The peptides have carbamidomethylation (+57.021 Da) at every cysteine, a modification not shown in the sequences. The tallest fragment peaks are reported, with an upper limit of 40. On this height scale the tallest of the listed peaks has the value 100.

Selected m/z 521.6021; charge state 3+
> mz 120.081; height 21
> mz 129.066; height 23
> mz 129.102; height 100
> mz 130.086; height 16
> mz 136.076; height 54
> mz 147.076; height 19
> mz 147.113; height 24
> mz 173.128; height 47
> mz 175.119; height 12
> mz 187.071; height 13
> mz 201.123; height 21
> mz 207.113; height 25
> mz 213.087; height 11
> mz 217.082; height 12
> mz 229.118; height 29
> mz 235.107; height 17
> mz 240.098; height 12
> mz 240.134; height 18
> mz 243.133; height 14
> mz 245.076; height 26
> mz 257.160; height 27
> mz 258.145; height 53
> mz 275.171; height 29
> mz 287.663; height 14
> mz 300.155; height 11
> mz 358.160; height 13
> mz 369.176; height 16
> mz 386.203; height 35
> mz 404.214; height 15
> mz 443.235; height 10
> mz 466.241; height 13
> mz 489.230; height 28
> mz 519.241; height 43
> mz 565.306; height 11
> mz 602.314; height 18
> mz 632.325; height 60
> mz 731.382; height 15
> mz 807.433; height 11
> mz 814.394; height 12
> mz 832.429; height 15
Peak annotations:
147.113  y1
275.171  y2
404.214  y3
519.241  y4
632.325  y5
489.230  b5
602.314  b6
466.241  b9^2
129.102  y1-18
130.086  y1-17
257.160  y2-18
258.145  y2-17
386.203  y3-18
814.394  b8-18
147.076  a2
173.128  internal TV-28
187.071  internal GE
201.123  internal TV
217.082  internal DE-28
229.118  internal LD
243.133  internal EL
245.076  internal DE
300.155  internal GEL
358.160  internal LDE
Top candidate: SSKGELETVLDEQK
Match probability: 0.99
Not ruled out: none
Modifications: none
Theoretical neutral mass: 1561.7835 Da
Intensity explained: 71%
Backbone bonds with an ion: 7 of 13
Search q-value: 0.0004
Residues whose order the peaks leave open: S1-E5, E7-V9

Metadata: Peptides were produced with trypsin as the protease. Tandem mass spectra were obtained by HCD.